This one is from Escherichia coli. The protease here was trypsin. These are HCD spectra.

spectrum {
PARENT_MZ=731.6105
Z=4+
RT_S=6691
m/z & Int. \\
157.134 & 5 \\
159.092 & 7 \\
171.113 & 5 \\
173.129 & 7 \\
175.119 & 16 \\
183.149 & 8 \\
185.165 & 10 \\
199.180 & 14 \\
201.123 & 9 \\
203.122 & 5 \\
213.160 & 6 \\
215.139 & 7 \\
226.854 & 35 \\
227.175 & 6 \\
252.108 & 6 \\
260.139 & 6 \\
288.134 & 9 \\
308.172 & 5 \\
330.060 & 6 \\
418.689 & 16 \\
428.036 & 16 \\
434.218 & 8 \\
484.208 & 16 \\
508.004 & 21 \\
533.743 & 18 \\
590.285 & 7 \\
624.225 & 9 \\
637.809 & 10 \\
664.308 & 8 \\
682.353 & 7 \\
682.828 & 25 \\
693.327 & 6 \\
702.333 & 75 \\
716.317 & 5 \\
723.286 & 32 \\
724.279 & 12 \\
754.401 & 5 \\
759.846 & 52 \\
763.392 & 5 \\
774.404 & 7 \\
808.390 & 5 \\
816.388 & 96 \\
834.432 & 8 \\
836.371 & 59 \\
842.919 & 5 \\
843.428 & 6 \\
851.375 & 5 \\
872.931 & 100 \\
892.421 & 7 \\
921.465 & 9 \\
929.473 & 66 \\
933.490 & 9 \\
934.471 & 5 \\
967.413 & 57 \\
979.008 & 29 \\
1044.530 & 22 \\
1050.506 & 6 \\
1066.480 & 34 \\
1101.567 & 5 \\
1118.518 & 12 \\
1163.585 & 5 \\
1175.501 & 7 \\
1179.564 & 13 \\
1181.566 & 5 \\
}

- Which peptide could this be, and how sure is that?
  NHPDC(+57.02)VLMVLLIDERPEEVTEMQR
Confidence in the match: confident, 99%

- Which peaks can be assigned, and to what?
  872.931 → y14^2+
816.388 → y13^2+
702.333 → y11^2+
929.473 → y15^2+
836.371 → b7
967.413 → b8
759.846 → y12^2+
1066.480 → b9
723.286 → b6
979.008 → y16^2+
1044.530 → y17^2+
533.743 → b9^2+
484.208 → b8^2+
418.689 → b7^2+
175.119 → y1
199.180 → internal LL-CO
1179.564 → b10
1118.518 → y9
185.165 → internal VL-CO
637.809 → y10^2+
201.123 → internal VT
624.225 → b5
434.218 → y3
664.308 → y5
892.421 → y7
590.285 → b10^2+
173.129 → internal VT-CO
213.160 → internal VL
252.108 → b2
693.327 → y11-H2O^2+
227.175 → internal LL

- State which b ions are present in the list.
  b2, b5, b6, b7, b8, b9 and b10.

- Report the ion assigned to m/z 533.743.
  The peak at m/z 533.743 is the ion b9^2+, which here means the first 9 residues (NHPDCVLMV), charge 2+.